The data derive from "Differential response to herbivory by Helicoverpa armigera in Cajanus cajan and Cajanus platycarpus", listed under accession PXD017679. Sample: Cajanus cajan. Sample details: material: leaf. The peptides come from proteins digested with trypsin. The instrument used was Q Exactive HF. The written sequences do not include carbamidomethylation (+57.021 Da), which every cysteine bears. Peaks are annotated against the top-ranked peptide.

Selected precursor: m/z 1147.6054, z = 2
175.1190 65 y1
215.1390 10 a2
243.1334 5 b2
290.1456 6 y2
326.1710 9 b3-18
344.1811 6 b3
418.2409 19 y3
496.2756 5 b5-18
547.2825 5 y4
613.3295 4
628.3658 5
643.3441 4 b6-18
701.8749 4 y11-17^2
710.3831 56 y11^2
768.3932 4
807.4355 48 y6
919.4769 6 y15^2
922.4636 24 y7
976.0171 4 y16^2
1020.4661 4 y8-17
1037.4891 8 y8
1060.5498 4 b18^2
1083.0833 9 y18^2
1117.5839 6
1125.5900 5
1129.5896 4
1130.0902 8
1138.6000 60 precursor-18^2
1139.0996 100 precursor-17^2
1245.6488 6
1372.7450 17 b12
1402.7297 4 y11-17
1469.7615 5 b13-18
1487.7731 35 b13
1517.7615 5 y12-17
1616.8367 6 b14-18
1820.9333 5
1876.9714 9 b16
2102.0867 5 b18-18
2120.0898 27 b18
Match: EITLGFVDLLRDDFIEKDR
How sure: very high
Modified residues: none; Share of listed intensity explained: 93%; Protein: Ribulose bisphosphate carboxylase large chain (rbcL, A0A1D8DCM3); Position in protein: 347-365; Observed mass: 2293.196 Da; Order taken from the database: G5-D8, L9-R11, F14-I15